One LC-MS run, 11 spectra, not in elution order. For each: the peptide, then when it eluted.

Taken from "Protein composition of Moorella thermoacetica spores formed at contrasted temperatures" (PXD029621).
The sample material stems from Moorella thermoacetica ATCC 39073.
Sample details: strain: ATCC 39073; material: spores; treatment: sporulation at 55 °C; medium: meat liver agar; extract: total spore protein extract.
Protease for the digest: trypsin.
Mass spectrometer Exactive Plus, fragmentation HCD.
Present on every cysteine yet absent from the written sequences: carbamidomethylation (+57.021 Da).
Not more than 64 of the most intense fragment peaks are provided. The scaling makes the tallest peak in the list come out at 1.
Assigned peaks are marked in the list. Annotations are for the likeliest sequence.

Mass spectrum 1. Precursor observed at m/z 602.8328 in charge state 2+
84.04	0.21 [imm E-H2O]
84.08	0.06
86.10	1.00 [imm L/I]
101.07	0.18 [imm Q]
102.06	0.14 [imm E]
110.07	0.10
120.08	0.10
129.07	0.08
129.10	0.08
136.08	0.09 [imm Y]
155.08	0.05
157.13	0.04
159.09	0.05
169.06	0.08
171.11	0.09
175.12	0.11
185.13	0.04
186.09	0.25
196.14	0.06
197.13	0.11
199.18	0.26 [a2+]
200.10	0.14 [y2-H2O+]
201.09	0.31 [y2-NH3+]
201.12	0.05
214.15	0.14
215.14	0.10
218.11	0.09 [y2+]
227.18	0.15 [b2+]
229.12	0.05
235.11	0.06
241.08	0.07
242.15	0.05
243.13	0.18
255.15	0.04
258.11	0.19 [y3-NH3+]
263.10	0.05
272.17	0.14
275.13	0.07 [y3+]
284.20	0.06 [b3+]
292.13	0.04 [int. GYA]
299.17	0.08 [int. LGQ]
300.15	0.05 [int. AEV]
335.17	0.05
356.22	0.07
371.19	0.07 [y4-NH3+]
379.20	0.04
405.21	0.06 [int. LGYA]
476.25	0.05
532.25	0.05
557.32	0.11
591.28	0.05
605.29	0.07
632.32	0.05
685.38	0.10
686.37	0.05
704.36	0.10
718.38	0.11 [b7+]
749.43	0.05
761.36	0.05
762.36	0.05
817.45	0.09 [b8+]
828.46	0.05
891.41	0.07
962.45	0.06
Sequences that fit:
1. ILGYAAEVLGQA [confident]
Retention time: 67.2 min

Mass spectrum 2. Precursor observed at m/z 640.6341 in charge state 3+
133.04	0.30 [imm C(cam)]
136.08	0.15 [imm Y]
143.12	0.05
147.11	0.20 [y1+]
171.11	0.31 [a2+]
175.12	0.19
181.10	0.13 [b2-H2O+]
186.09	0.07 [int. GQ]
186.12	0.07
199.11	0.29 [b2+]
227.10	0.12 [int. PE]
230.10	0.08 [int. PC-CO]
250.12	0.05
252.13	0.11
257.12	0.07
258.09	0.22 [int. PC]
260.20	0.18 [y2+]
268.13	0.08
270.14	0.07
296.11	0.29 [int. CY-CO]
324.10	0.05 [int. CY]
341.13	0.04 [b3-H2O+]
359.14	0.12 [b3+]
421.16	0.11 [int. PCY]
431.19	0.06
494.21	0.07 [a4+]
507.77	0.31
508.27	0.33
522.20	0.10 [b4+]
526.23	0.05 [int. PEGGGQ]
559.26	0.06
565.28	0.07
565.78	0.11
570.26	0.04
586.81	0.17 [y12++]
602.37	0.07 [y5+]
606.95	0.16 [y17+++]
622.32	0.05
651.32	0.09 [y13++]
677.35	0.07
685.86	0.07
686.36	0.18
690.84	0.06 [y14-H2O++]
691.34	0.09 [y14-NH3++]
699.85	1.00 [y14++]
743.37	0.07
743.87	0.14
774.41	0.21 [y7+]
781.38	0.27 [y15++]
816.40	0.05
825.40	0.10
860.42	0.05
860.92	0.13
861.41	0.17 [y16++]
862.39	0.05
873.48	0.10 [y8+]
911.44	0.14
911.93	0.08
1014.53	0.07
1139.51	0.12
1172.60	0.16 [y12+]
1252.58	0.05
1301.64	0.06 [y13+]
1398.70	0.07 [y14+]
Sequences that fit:
1. TPCYPEGGGQVGDRGELK [confident]
Retention time: 29.8 min

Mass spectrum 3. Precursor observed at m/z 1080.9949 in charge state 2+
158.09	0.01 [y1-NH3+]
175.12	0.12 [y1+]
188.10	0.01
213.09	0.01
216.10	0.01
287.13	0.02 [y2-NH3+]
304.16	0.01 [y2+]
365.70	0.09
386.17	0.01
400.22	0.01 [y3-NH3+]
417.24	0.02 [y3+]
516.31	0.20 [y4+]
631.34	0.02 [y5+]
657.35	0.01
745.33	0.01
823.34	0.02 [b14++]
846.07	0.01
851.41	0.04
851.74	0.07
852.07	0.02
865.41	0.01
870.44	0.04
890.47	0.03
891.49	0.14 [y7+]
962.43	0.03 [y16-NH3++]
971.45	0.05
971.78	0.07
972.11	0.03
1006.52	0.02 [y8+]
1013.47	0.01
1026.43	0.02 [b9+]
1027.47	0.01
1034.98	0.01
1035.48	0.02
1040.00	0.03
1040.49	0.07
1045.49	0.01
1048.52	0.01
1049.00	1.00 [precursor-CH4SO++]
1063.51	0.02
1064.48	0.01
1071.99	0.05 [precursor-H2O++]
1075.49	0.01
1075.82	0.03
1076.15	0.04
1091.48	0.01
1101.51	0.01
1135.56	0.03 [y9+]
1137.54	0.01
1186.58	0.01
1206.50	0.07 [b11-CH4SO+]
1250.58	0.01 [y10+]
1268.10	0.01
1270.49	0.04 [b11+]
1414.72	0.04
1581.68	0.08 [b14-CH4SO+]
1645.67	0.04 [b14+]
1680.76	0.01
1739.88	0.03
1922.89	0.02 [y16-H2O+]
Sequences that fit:
1. YGSSVNM[Oxidation]RDEDLFDVIER [confident]
Retention time: 58.5 min

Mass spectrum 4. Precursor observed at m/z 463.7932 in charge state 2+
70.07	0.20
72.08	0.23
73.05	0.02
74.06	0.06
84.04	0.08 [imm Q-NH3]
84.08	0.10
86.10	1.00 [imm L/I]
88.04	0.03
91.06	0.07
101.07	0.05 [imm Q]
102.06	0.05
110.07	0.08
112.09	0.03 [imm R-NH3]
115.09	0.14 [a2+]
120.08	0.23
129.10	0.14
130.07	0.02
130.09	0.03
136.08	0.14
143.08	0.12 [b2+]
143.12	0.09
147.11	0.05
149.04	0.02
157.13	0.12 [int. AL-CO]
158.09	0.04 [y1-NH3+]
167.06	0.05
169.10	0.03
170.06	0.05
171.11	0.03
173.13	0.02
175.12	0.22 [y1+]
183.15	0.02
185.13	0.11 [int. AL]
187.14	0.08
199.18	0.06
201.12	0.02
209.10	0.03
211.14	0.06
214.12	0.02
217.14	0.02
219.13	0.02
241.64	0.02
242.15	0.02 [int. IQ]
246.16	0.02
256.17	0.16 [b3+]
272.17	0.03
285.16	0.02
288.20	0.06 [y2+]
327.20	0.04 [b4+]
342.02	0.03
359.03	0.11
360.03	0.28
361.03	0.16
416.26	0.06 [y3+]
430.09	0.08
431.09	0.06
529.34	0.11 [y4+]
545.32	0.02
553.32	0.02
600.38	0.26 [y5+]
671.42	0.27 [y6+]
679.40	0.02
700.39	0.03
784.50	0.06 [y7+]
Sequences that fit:
1. AALAAIQIR [confident]
Retention time: 44.3 min

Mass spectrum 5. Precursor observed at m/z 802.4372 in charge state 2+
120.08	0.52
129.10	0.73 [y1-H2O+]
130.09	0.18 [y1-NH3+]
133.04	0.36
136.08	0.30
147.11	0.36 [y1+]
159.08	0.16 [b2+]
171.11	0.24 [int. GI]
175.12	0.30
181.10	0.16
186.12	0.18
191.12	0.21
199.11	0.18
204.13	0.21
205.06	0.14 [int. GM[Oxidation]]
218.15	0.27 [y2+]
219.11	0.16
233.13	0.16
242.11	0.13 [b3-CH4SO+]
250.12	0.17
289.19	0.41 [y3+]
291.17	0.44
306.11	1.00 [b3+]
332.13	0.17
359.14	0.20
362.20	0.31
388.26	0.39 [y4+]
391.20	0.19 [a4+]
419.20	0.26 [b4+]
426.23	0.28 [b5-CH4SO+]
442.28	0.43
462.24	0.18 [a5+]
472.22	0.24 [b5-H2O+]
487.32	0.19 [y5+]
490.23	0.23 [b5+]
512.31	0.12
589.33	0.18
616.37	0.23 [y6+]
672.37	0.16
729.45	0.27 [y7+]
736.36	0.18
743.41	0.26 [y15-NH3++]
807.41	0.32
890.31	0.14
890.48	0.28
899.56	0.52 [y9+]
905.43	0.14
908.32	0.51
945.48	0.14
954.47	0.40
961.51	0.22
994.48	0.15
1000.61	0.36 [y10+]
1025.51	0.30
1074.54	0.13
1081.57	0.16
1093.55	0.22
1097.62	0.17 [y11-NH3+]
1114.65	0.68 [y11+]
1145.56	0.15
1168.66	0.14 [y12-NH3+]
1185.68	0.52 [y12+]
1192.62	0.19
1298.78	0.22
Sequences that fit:
1. TGM[Oxidation]LANTGIIEVVAAK [confident]
Retention time: 55.9 min

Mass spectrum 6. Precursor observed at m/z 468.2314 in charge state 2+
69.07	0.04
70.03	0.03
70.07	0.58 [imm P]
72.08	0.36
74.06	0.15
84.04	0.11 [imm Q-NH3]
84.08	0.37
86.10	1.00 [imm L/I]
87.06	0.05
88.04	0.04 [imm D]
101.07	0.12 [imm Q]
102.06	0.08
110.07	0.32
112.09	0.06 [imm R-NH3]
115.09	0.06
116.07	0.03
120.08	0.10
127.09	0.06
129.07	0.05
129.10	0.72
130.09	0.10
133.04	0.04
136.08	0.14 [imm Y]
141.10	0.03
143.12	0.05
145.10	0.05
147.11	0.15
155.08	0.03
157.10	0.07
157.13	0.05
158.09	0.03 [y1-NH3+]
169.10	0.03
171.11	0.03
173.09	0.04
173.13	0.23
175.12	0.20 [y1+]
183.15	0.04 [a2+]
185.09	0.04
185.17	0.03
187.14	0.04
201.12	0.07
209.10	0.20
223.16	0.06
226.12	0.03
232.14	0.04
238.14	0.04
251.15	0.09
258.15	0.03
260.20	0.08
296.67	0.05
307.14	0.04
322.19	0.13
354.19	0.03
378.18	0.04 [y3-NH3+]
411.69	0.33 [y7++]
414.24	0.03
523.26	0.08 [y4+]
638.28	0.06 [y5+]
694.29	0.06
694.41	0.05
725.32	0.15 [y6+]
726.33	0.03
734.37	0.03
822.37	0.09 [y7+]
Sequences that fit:
1. IPSDQGYR [confident]
Retention time: 20.0 min

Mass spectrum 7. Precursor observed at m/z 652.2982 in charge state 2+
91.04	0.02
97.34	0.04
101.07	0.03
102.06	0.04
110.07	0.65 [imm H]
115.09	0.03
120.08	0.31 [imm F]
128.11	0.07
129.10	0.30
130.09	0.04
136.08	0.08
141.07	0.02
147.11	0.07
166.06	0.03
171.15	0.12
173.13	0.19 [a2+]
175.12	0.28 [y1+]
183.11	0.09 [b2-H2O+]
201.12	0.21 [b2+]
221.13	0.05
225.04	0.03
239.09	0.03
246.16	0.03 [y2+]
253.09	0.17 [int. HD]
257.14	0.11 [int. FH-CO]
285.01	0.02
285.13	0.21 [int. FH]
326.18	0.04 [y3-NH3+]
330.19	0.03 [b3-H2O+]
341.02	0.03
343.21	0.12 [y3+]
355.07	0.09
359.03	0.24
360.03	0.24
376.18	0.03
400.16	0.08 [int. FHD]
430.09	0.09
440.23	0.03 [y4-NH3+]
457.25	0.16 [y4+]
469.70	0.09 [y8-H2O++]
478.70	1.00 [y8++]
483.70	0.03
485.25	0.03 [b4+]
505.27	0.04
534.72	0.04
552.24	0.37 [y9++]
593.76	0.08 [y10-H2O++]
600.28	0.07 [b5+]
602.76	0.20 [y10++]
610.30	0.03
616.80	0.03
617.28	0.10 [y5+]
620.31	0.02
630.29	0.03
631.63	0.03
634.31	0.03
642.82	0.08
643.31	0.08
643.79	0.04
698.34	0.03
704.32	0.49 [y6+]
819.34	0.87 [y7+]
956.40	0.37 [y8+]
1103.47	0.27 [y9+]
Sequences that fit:
1. VTFHDSCNPAR [confident]
Retention time: 20.4 min

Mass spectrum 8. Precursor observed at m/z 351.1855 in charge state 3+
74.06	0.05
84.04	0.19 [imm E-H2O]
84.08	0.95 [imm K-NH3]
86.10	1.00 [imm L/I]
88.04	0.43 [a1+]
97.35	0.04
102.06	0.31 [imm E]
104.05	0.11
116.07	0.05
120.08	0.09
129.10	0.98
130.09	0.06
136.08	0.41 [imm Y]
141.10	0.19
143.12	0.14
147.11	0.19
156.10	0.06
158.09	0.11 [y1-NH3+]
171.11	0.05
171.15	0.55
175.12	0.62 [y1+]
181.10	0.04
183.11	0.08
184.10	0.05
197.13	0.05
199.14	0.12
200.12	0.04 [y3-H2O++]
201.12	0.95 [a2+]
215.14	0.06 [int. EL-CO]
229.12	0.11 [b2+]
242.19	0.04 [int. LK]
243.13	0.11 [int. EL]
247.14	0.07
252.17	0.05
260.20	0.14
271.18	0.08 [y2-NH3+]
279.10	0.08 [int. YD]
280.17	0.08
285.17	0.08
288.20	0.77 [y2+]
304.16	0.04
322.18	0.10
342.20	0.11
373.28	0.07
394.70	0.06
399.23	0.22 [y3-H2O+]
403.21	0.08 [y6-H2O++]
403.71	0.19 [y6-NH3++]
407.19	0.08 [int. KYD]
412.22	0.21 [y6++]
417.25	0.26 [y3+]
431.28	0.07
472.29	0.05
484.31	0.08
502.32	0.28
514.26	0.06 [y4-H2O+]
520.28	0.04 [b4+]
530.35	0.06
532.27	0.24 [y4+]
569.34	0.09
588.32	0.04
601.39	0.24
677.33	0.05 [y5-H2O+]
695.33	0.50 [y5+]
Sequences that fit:
1. DLKYDELR [confident]
Retention time: 33.6 min

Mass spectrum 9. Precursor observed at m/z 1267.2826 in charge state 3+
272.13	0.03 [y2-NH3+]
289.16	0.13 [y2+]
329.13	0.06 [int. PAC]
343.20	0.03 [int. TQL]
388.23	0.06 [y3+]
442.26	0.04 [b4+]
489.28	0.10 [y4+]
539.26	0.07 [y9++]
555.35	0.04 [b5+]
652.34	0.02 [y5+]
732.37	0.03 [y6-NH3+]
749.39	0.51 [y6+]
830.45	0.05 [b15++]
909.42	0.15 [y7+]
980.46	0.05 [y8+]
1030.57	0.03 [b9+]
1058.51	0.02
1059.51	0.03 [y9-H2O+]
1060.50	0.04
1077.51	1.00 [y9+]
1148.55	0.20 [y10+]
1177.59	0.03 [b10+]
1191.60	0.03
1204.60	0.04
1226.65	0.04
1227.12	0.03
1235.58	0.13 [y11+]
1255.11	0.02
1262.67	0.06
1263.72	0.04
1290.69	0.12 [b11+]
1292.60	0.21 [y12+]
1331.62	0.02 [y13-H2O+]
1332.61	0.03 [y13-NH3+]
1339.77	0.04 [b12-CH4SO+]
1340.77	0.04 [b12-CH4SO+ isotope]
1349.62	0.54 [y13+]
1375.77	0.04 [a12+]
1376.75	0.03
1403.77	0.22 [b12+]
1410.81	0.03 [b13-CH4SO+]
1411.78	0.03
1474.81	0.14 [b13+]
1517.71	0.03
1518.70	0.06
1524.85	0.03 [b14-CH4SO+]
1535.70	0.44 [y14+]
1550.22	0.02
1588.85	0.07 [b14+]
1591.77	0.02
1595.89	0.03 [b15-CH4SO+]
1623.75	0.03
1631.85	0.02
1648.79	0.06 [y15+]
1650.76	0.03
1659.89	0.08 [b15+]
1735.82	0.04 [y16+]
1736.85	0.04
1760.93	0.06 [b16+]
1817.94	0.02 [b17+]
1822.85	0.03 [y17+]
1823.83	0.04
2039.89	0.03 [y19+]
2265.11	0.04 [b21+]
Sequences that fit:
1. LVTQLFGDRM[Oxidation]IIANATGCSSIWGGSAPACPYTVNR [confident]
Retention time: 69.6 min

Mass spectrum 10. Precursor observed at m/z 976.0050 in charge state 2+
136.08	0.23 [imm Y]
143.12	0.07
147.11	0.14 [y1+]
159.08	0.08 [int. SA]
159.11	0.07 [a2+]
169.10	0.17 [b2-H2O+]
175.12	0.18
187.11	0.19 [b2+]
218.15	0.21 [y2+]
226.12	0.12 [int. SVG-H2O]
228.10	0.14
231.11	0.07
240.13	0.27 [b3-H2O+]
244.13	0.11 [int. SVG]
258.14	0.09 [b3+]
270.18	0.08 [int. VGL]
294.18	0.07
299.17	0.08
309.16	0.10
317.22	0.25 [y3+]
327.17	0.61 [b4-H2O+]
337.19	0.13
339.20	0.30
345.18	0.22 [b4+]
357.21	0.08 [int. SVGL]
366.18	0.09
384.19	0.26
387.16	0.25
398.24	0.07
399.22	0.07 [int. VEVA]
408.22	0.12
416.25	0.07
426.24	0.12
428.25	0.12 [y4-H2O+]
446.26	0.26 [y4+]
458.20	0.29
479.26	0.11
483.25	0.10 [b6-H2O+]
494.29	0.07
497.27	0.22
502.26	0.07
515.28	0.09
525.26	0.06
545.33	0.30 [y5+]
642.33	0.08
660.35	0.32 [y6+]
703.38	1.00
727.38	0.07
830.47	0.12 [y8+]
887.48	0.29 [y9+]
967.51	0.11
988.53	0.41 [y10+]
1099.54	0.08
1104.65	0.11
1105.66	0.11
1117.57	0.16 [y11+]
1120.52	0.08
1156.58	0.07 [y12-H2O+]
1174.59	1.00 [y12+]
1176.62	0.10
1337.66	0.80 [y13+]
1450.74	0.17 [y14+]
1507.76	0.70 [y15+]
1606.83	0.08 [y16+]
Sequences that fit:
1. VSASVGLYGETGGIDVEVAK [confident]
Retention time: 55.7 min

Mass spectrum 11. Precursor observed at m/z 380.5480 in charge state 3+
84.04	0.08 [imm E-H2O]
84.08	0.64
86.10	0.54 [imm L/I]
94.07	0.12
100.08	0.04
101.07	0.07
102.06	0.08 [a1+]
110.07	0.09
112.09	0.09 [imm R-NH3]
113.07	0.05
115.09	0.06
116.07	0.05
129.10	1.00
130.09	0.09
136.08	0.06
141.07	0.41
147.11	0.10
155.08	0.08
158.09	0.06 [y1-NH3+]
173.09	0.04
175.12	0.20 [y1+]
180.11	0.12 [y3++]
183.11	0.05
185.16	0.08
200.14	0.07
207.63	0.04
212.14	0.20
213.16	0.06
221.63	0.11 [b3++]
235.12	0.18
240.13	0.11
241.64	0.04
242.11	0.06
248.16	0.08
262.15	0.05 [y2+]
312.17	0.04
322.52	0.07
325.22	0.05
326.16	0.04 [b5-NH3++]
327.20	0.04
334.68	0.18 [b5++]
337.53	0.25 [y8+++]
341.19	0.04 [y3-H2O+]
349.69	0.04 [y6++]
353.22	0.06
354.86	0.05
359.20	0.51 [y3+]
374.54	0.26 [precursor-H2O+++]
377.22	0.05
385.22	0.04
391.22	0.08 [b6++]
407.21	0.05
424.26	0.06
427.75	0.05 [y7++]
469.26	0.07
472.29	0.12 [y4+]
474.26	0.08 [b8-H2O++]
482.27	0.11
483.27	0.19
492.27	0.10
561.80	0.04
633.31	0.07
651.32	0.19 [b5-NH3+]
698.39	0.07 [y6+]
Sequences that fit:
1. ERRPELPSR [confident]
Retention time: 17.6 min